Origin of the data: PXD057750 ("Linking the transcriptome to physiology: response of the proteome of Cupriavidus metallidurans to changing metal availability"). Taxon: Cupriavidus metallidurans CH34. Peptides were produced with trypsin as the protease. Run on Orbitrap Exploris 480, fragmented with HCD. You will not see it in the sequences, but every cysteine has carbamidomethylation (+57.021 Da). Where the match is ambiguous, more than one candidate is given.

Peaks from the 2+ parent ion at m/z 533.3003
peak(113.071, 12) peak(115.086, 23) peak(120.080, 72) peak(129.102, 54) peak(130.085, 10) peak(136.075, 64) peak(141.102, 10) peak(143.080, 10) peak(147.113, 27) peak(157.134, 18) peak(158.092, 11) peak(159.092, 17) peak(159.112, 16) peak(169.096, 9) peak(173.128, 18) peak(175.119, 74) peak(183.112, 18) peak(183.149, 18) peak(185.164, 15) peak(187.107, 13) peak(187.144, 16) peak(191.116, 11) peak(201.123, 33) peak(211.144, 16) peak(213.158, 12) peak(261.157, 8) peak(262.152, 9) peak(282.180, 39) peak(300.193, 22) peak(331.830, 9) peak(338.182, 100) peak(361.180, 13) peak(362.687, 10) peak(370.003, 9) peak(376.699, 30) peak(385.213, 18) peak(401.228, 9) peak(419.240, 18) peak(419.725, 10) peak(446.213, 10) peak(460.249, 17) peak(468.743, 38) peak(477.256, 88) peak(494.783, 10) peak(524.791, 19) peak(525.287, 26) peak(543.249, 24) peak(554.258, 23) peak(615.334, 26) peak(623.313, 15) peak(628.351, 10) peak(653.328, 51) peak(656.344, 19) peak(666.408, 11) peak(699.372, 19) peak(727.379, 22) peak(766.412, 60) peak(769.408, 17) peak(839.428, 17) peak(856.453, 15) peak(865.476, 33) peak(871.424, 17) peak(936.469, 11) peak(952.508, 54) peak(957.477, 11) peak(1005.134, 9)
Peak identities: 175.119 (y1), 338.182 (y2), 554.258 (y4), 653.328 (y5), 766.412 (y6), 865.476 (y7), 952.508 (y8), 201.123 (b2), 300.193 (b3), 158.092 (y1-NH3), 183.112 (b2-H2O), 282.180 (b3-H2O), 173.128 (a2), 524.791 (prec-NH3++), 136.075 (Imm-Y)
Proposed peptides:
- ISVLVTDYR	99%
Mods: none
Chemical formula: C48H80N12O15
Precursor error: -0.5 ppm
Cleavages seen: 7 of 8
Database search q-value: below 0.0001
Protein match: histidine kinase (phcR, Q1LJ53)
Taxon: Cupriavidus metallidurans
Precursor neutral mass: 1064.586 Da
Looks chimeric with: REGAELAFTYVGER (3+, m/z 533.27): 361.180 (y3), 460.249 (y4), 543.249 (b5), 623.313 (y5), 871.424 (y7)